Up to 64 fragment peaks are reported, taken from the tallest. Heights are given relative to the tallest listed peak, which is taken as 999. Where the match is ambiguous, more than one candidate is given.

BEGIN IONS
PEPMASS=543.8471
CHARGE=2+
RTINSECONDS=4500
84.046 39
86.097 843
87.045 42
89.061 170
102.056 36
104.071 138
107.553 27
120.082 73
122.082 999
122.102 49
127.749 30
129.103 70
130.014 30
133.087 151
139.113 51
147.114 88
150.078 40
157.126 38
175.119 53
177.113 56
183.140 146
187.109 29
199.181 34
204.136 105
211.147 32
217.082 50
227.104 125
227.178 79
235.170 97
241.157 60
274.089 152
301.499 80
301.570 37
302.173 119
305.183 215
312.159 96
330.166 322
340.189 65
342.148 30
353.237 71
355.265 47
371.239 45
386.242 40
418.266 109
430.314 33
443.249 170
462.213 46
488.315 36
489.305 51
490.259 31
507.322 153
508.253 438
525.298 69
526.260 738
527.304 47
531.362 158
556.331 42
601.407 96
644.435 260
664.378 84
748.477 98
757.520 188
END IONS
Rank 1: [+27.9949]-STLLLLLTGK, probability 85%
PTMs: formylation on the N-terminus | Precursor mass error: +9.2 ppm | Share of listed intensity explained: 34% | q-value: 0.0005 | Source protein: ATP-binding cassette sub-family F member 1 (ABCF1, Q8NE71) | Taxon: Homo sapiens | Stretches of unproven order: S1-T2
Peak assignments: {"147.114": "y1", "204.136": "y2", "305.183": "y3", "418.266": "y4", "644.435": "y6", "757.520": "y7", "217.082": "b2", "330.166": "b3", "443.249": "b4", "556.331": "b5", "129.103": "y1-H2O", "187.109": "y2-NH3", "312.159": "b3-H2O", "302.173": "a3", "86.097": "immonium L/I"}

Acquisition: The sample is from Homo sapiens. The sample: material: kidney biopsy, formalin-fixed paraffin-embedded; clinical group: focal segmental glomerulosclerosis (children). enzyme=trypsin. Tandem mass spectra were obtained on Q Exactive HF by means of HCD fragmentation.